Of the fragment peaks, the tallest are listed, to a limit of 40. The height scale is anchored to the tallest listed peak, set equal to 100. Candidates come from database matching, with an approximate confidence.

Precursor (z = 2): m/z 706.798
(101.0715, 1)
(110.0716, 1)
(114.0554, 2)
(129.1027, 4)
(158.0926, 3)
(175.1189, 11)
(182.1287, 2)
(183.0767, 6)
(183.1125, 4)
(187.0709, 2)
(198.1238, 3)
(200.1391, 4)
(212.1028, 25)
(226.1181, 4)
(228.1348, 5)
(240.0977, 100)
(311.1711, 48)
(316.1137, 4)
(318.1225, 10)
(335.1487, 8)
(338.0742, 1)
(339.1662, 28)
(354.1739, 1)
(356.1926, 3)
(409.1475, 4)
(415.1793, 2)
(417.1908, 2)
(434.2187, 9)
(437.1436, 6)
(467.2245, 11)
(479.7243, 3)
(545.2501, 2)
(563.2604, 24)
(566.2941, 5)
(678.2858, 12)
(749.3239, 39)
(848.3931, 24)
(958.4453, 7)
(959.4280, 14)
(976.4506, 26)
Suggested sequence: [Acetyl]-AS[Phospho]GVQVADEVC[Carbamidomethyl]R
Assignment confidence: very high
Alternative assignments: nothing close
Modified residues: acetylation on the N-terminus, phosphorylation on S2 and carbamidomethylation on C11
Elemental formula: C53H90N17O24PS
Matched intensity: 80%
Bond coverage: 10 of 11
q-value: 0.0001
Source protein: Destrin (DSTN, P60981)
Species: Homo sapiens
Measured neutral mass: 1411.581 Da
Order not shown by the fragments: S2-G3
Annotation: imm Q = 101.0715 | b1 = 114.0554 | y1-NH3 = 158.0926 | y1 = 175.1189 | b2-H3PO4 = 183.0767 | int(AD) = 187.0709 | int(VQ-CO) = 200.1391 | int(VQ) = 228.1348 | b3-H3PO4 = 240.0977 | int(ADE) = 316.1137 | y2-NH3 = 318.1225 | y2 = 335.1487 | b3 = 338.0742 | b4-H3PO4 = 339.1662 | a4 = 409.1475 | int(VADE) = 415.1793 | y3-NH3 = 417.1908 | y3 = 434.2187 | b4 = 437.1436 | b5-H3PO4 = 467.2245 | y8-H2O^2+ = 479.7243 | y4-H2O = 545.2501 | y4 = 563.2604 | b6-H3PO4 = 566.2941 | y5 = 678.2858 | y6 = 749.3239 | y7 = 848.3931 | y8-H2O = 958.4453 | y8-NH3 = 959.4280 | y8 = 976.4506

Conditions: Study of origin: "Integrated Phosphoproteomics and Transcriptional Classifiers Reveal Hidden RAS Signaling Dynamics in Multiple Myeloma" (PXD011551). The sample was sourced from Homo sapiens. Experimental condition: health: multiple myeloma; strain: MM.1S; extract: phosphopeptide enrichment (Fe3+-IMAC). The proteins were cleaved with trypsin. Which instrument and fragmentation? Q Exactive Plus and HCD.